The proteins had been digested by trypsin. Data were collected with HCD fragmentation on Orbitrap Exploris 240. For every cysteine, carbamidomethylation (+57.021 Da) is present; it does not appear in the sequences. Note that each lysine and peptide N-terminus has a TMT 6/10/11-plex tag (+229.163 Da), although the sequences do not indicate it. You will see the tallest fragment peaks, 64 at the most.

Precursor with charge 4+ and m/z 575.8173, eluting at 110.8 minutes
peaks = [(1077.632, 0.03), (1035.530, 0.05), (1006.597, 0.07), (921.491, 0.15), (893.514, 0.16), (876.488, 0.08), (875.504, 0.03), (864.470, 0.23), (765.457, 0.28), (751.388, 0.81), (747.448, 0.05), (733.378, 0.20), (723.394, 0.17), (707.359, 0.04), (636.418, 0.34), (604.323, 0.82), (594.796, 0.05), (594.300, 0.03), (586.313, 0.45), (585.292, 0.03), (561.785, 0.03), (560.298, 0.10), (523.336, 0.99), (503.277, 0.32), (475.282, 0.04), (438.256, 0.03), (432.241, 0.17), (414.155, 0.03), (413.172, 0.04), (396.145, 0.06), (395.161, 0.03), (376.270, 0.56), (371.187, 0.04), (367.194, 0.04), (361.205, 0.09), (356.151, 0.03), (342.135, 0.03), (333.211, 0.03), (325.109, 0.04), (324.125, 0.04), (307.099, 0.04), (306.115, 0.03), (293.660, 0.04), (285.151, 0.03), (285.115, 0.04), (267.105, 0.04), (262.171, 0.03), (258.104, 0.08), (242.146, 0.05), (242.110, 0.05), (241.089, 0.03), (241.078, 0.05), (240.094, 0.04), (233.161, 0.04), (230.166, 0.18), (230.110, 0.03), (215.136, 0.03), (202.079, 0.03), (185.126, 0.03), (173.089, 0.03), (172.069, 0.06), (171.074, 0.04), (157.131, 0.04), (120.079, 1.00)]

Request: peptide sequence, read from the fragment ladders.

For the precursor at m/z 575.8173 in charge state 4+, the neutral mass is 2299.240 Da.

y fragments, read from the C-terminus, starting with one water and one proton (19.018):
y1 376.270: +357.252 = K(+229.16)
y2 523.336: +147.066 = F
y3 636.418: +113.082 = L/I
y4 765.457: +129.039 = E
y5 893.514: +128.057 = Q
y6 1006.597: +113.083 = L/I
y7 1077.632: +71.035 = A
What remains between the final y ion and the whole peptide (MH+)? 1222.62 = a stretch that the mass alone does not identify

b series, read from the N-terminus, beginning at a proton (1.007):
b1 361.205: +360.198 = M with the terminal +229.16
b2 432.241: +71.036 = A
b3 503.277: +71.036 = A
b4 604.323: +101.046 = T
b5 751.388: +147.065 = F
b6 864.470: +113.082 = L/I
b7 921.491: +57.021 = G
b8 1035.530: +114.039 = N

From b 1035.530, y 1077.632 and the neutral mass: 188.09 = tentatively S + T, order unknown

From these steps alone: MAATFLGN<gap 188.09>ALQELFK. Mass does not tell L from I, so L stands for either.

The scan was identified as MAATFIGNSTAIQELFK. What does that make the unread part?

188.09 = ST (calculated 188.080)
Whole peptide: calculated 2299.265 Da, measured 2299.240.

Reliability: near certain, 99%
Explained peaks:
* 376.27 = y1
* 523.34 = y2
* 262.17 = y2++
* 636.42 = y3
* 765.46 = y4
* 893.51 = y5
* 1006.60 = y6
* 1077.63 = y7
* 361.21 = b1
* 432.24 = b2
* 503.28 = b3
* 604.32 = b4
* 751.39 = b5
* 864.47 = b6
* 921.49 = b7
* 1035.53 = b8
* 747.45 = y4-H2O
* 875.50 = y5-H2O
* 876.49 = y5-NH3
* 438.26 = y5-H2O++
* 586.31 = b4-H2O
* 733.38 = b5-H2O
* 333.21 = a1
* 475.28 = a3
* 723.39 = a5
* 157.13 = internal AI-CO
* 172.07 = internal GN
* 173.09 = internal AT
* 185.13 = internal AI
* 202.08 = internal NS
* 230.11 = internal QE-CO
* 240.09 = internal QE-H2O
* 242.15 = internal IQ
* 258.10 = internal QE
* 285.15 = internal IGN
* 371.19 = internal IQE
* 120.08 = immonium F
* 230.17 = cleaved tag